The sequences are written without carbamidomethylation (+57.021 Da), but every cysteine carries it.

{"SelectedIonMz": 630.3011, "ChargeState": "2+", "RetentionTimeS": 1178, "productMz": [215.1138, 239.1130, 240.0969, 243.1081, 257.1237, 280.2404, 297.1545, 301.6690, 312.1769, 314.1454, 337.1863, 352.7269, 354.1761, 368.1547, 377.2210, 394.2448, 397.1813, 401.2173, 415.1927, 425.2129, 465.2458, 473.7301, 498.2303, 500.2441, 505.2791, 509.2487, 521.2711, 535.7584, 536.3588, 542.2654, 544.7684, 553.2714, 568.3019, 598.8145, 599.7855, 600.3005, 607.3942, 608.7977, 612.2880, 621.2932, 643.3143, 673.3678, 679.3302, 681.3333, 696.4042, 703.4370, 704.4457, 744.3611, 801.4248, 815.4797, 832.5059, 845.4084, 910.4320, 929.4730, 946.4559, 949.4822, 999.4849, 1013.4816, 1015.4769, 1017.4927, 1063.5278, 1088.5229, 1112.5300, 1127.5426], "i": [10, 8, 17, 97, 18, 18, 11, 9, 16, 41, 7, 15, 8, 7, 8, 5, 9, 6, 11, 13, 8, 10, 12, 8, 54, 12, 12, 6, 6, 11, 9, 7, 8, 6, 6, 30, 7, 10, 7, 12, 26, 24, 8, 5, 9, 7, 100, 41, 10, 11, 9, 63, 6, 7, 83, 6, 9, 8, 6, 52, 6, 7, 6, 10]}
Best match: [+43.0058]-GAAATTTTTEHR
How sure: 0.99
PTMs: carbamylation on the N-terminus; Molecular formula: C49H82N18O21; Share of listed intensity explained: 51%; From protein: Serine/threonine-protein kinase WNK1 (WNK1, Q9H4A3); Protein positions: 67-78; Organism: Homo sapiens; Measured neutral mass: 1258.588 Da; Order taken from the database: G1-A2, T9-E10, H11-R12
Fragment assignments: 243.1081 is b(3), 946.4559 is y(8), 845.4084 is y(7), 1017.4927 is y(9), 744.3611 is y(6), 314.1454 is b(4), 643.3143 is y(5), 312.1769 is y(2), 509.2487 is y(9)^2, 621.2932 is precursor-18^2, 498.2303 is b(6)-18, 415.1927 is b(5), 542.2654 is y(4), 215.1138 is a(3), 473.7301 is y(8)^2, 397.1813 is b(5)-18, 544.7684 is y(10)^2, 999.4849 is y(9)-18, 500.2441 is y(9)-18^2, 368.1547 is int TEH, 1088.5229 is y(10), 535.7584 is y(10)-18^2

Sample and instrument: Organism: Homo sapiens. The sample: strain: BT-474; material: cultured breast cancer cells; extract: full proteome, hydrophilic strong anion exchange fractionation; fraction: 4. Enzyme: trypsin. The method of fragmentation was HCD.